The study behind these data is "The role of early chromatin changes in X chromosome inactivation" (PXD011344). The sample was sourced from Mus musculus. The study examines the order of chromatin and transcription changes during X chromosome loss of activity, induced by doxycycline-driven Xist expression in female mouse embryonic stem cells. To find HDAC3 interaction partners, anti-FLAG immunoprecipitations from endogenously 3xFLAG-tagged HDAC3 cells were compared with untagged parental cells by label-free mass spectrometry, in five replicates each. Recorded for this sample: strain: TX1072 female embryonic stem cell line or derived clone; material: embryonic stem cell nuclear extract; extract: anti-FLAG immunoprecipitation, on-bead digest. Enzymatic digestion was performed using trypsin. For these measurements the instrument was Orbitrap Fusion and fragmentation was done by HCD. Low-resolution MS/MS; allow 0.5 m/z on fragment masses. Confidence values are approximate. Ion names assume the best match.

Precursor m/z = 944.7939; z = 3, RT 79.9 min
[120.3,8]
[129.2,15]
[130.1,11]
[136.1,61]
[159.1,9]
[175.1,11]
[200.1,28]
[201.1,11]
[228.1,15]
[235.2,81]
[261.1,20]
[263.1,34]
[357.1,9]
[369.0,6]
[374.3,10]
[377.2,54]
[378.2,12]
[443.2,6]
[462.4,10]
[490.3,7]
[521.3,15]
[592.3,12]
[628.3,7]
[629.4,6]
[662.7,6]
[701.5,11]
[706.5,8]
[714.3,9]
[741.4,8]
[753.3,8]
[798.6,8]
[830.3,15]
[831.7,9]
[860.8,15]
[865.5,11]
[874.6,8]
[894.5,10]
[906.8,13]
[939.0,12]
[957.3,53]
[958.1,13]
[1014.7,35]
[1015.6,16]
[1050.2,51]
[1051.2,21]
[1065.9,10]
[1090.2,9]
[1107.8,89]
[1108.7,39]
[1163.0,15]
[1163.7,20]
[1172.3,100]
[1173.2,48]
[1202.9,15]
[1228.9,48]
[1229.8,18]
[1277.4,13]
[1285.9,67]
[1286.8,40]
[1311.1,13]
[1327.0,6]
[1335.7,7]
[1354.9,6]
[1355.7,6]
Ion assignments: 261.1 = y2 +NK; 374.3 = y3 +L; 521.3 = y4 +F; 592.3 = y5 +A; 1354.9 = y11; 957.3 = y16^2; 1014.7 = y17^2 +D; 1050.2 = y18^2 +A; 1107.8 = y19^2 +D; 1172.3 = y20^2 +E; 1228.9 = y21^2 +L; 1285.9 = y22^2 +N; 263.1 = b2 +YV; 377.2 = b3 +N; 490.3 = b4 +L; 129.2 = y1-H2O; 235.2 = a2; 939.0 = p-H2O^3; 120.3 = Imm-F; 136.1 = Imm-Y; 378.2 = b3 13C; 1355.7 = y11 13C
Sequence: YVNLEDADSQTIESYRNEIAFLNK
ID confidence: high, 99%
PTMs: none | Mass error: -0.5 ppm | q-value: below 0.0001 | Protein: Dual specificity protein kinase TTK (Ttk, P35761) | Taxon: Mus musculus | Neutral mass: 2831.360 Da | Residues whose order the peaks leave open: Y1-V2, S9-E13, S14-I19, N23-K24